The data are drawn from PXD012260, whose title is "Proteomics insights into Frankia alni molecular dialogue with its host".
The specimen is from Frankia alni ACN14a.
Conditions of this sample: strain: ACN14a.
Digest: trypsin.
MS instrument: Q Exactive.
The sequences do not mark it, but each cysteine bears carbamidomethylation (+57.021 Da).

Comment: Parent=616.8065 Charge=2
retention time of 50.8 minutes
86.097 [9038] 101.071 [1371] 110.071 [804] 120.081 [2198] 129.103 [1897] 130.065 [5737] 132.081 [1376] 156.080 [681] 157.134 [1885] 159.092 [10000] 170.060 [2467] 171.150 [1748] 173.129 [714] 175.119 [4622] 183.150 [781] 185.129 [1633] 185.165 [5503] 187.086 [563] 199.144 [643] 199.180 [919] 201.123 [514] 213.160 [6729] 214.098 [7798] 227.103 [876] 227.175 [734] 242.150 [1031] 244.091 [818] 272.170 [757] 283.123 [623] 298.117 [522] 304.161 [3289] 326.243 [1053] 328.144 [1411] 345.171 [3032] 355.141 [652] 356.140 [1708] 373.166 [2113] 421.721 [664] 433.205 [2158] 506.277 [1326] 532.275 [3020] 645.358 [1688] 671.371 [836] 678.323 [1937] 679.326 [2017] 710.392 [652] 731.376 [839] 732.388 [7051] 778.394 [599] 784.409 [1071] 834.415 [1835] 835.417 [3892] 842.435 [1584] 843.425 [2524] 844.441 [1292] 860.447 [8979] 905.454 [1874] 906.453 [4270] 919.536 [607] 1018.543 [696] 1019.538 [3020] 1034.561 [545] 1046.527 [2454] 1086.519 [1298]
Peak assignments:
159.09  Imm-W
86.10  Imm-L/I
860.45  y7
732.39  y6
175.12  y1
304.16  y2
345.17  a2
532.28  y4
843.43  y7-NH3
1046.53  y8
433.21  y3
373.17  b2
645.36  y5
842.44  y7-H2O
101.07  Imm-Q
173.13  SL-CO internal
421.72  y7-H2O 2+
201.12  SL internal
Best match: WWQSLVEER [99%]
Modifications: none; Chemical formula: C57H81N15O16; Monoisotopic mass: 1231.5986 Da; Error: -0.1 ppm; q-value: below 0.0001; Neutral mass: 1231.598 Da
Probably mixed in: VLLAGVGDVMTR [z=2] - b2 213.16, b3 326.24, y4 506.28, y6 678.32, y8 834.42, y9 905.45